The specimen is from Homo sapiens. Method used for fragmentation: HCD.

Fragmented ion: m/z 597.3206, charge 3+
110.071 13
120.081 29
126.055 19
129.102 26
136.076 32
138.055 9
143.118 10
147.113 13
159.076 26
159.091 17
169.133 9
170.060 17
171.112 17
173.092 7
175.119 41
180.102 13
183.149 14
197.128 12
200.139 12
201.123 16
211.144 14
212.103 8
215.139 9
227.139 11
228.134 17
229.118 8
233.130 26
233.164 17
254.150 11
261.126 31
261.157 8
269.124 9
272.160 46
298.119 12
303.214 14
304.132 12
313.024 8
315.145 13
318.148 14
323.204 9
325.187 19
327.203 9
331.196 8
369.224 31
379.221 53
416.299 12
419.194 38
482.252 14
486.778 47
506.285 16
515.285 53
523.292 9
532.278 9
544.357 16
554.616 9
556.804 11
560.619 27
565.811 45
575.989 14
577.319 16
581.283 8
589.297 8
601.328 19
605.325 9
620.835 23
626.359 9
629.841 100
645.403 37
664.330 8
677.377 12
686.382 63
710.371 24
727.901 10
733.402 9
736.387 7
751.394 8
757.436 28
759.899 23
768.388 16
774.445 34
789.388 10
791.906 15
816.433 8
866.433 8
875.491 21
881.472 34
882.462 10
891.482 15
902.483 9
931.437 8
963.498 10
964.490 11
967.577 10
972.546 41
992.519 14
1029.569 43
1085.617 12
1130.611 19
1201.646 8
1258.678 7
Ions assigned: y12^2+ (629.841); y13^2+ (686.382); y9^2+ (515.285); y8^2+ (486.778); b3 (272.160); y10^2+ (565.811); y9 (1029.569); y1 (175.119); y8 (972.546); b4 (419.194); y5 (645.403); y6 (774.445); int LM(ox) (261.126); int LM(ox)-CO (233.130); b2 (159.076); y12-H2O^2+ (620.835); y14^2+ (759.899); y7 (875.491); y10 (1130.611); y11^2+ (601.328); int GL (171.112); y9-H2O^2+ (506.285); y4 (544.357); int GLM(ox) (318.148); precursor-CH4SO^3+ (575.989); y2 (303.214); y3 (416.299); y13-H2O^2+ (677.377); y3-NH3^2+ (200.139); y10-H2O^2+ (556.804); b3-H2O (254.150); int GL-CO (143.118); y14-CH4SO^2+ (727.901); b5 (532.278); y5^2+ (323.204); y15^2+ (816.433); y14-NH3^2+ (751.394); b6 (589.297); y11 (1201.646); int AT (173.092); y12 (1258.678)
Plausible peptides:
* TGLM(ox)LGATGPTETQIKR [0.99]
Calculated monoisotopic mass: 1788.9404 Da
Precursor error: -0.2 ppm
Backbone bonds with an ion: 15 of 16
From protein: Protein Z-dependent protease inhibitor (SERPINA10, Q9UK55)
Position in protein: 110-126
Organism: Homo sapiens
Measured neutral mass: 1788.940 Da